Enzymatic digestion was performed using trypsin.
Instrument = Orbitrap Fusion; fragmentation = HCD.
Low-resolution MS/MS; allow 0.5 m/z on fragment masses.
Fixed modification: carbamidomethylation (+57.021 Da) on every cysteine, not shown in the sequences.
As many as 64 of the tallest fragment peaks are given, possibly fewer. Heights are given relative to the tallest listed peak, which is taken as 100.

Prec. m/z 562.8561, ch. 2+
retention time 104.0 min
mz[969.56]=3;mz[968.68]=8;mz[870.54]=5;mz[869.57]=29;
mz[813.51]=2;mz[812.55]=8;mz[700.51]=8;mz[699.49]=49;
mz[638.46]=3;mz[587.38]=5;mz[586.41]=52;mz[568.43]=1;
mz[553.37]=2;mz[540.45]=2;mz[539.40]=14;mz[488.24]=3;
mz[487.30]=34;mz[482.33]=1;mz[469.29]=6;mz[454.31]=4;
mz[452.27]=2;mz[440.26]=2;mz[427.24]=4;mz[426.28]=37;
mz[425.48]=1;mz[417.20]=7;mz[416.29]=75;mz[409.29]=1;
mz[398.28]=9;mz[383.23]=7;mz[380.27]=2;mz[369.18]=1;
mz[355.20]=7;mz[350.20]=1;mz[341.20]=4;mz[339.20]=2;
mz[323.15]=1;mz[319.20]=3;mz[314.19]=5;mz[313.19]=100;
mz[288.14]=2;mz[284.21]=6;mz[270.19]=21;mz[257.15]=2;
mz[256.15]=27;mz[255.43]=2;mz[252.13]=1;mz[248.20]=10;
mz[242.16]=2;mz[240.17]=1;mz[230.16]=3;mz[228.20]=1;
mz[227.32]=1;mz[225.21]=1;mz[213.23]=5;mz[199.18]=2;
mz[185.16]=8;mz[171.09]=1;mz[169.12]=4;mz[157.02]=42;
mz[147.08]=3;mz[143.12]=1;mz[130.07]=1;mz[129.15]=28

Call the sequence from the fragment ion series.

The uncharged mass of the precursor at m/z 562.8561 (2+) is 1123.698 Da.

y ions read from the C-terminal end; the starting point is water plus a proton (19.018):
y1 147.08: +128.06 = K/Q
y2 248.20: +101.12 = T
y3 319.20: +71.00 = A
y4 416.29: +97.09 = P
y5 487.30: +71.01 = A
y6 586.41: +99.11 = V
y7 699.49: +113.08 = L/I
y8 812.55: +113.06 = L/I
y9 869.57: +57.02 = G
y10 968.68: +99.11 = V
From the last y ion to the intact peptide (MH+): 156.02 = a gap that could be R, or G + V

We read the b series from the N-terminus, starting from a proton (1.007):
b 157.02: +156.01 = a gap that could be R, or G + V
b 256.15: +99.13 = V
b 313.19: +57.04 = G
b 426.28: +113.09 = L/I
b 539.40: +113.12 = L/I
b 638.46: +99.06 = V

Result: [156.01 Da]VGLLVAPAT(K/Q), incomplete where a mass is shown. L stands for leucine or isoleucine, which have the same mass.

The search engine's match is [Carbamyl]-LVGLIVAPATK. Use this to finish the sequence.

156.01 Da is [Carbamyl]-L, whose residues add up to 156.090.
Calculated mass 1123.696 Da; observed 1123.698 Da.

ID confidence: very likely, 90%
Assignments: b3 (313.19), y4 (416.29), y6 (586.41), y7 (699.49), b1 (157.02), b4 (426.28), y5 (487.30), y9 (869.57), a1 or y1-H2O (129.15), b2 (256.15), b5 (539.40), y2 (248.20), a4 or y4-H2O (398.28), y8 (812.55), y7 iso1 (700.51), y10 (968.68), y4 iso1 (417.20), y5-H2O (469.29), y9 iso1 (870.54), y6 iso1 (587.38), y7-H2O++ (341.20), b4 iso1 (427.24), y1 (147.08), y5 iso1 (488.24), y2-H2O (230.16), b6 (638.46), y10 iso1 (969.56), y3 (319.20), y8 iso1 (813.51), b5 iso1 (540.45)